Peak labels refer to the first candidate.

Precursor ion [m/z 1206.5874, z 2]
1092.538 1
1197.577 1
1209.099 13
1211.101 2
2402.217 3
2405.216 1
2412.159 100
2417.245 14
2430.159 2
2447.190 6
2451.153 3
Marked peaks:
1197.577  p-H2O^2+
2412.159  p
Rank 1: DDPSQSANVLGEAQKLNDSQAPK
Reliability: toss-up, 60%
Other possibilities: other (toss-up, 40%)
Observed mass: 2411.160 Da

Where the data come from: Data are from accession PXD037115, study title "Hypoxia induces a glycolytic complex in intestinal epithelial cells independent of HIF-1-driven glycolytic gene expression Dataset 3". Taxon: Homo sapiens. Sample conditions: strain: Caco-2; material: cells. Digestion of the proteins employed trypsin. Measured on Q Exactive. These are deconvoluted peaks, so an ion of higher charge, the precursor included, can appear at its 1+ m/z.